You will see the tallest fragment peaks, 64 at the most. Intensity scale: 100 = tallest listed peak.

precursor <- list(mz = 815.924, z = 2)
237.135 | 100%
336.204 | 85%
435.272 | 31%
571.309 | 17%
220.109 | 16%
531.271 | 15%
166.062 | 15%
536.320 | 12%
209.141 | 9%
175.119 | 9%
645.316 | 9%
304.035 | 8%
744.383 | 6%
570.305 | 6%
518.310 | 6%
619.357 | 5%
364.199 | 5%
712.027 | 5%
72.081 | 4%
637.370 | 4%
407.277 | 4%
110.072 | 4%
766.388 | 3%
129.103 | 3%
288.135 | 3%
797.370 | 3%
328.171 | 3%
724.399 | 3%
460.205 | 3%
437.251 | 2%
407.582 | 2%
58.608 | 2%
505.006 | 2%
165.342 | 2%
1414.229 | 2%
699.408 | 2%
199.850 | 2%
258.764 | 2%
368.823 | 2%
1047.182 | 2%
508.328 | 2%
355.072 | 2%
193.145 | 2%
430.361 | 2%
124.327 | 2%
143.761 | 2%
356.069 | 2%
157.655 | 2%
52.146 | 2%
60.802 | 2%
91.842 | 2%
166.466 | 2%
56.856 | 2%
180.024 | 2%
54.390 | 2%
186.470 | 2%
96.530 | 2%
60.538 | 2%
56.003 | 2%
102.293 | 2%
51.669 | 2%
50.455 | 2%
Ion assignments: y1 +R 175.119, y4 +PQM 531.271, y5 +N 645.316, y6 +V 744.383, y13^2+ 766.388, b2 +VH 237.135, b3 +V 336.204, b4 +V 435.272, b5 +T 536.320, b6 +T 637.370, b7 +S 724.399, b5-H2O 518.310, b6-H2O 619.357, a2 209.141, a4 407.277, a5 508.328, internal HVVT 437.251, immonium V 72.081, immonium H 110.072
Likeliest peptide: VHVVTTSYVNPQMR (prob. 0.99)
Modifications: none
Theoretical neutral mass: 1629.8297 Da
Explained intensity: 68%
Protein: Spermidine synthase (CNAG_03476, J9VTF4)
Location: 396-409
Species: Cryptococcus neoformans
Order not shown by the fragments: P11-M13

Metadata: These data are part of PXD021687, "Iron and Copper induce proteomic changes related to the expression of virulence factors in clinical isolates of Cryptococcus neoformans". Organism of origin: Cryptococcus neoformans VNI. The sample: strain: clinical isolate 2807 (VNI); material: cytoplasmic protein extract of yeast cells; medium: minimal medium. Protein cleavage by trypsin. Acquisition instrument: Q Exactive HF.